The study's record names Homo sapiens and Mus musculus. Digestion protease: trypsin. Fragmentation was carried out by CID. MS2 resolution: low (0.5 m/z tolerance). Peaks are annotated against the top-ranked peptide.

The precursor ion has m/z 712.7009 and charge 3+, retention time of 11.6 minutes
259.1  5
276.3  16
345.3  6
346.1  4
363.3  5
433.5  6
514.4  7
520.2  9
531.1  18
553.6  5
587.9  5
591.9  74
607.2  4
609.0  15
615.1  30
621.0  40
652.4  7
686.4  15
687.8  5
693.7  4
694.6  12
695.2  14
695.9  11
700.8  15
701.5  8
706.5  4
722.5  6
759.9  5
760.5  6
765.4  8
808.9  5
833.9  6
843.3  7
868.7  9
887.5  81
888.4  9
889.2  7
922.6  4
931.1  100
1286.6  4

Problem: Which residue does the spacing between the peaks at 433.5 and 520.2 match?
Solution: Here the gap is 86.7, a match for serine (S) with its residue mass of 87.0.

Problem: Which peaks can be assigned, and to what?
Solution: y2 (433.5) | y3 (520.2) | y5 (722.5) | y8^2 (531.1) | y9^2 (609.0) | y10^2 (652.4) | y11^2 (695.9) | y12^2 (759.9) | y15^2 (887.5) | y16^2 (931.1) | y16^3 (621.0) | b2 (276.3) | b3 (363.3) | b12 (1286.6) | b14^2 (765.4) | b15^2 (808.9) | b3-H2O (345.3)

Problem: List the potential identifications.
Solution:
  FQSPGTQSSRPIQDSSGK[TMT6plex] (confident, 99%)

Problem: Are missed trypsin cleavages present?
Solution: No missed sites.